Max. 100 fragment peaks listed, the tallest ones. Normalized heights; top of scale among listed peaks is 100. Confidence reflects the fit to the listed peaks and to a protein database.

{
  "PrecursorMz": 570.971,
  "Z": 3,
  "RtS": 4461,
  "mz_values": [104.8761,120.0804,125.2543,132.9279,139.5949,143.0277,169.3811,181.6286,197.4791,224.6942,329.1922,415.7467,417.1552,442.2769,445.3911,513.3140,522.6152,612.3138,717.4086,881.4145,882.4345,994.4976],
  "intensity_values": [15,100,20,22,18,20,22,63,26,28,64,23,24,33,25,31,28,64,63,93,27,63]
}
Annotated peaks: immonium F at 120.0804, y3 at 329.1922, y8^2 at 415.7467, y4 at 442.2769, y5 at 513.3140, b5 at 612.3138, y7 at 717.4086, b8 at 881.4145, b9 at 994.4976
Ranked matches:
  (+26)-KDWGVPGDLFGALPGR (30%)
Precursor neutral mass: 1709.891 Da

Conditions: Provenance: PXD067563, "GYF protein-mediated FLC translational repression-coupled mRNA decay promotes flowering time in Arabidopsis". The sample comes from Arabidopsis thaliana. Sample conditions: material: seedlings; time: 1 week old; genotype: wild type; treatment: GFP-Trap pull-down; extract: GFP-Trap immunoprecipitate, on-bead digest. Cleaved with trypsin. Which instrument and fragmentation? Orbitrap Eclipse and HCD.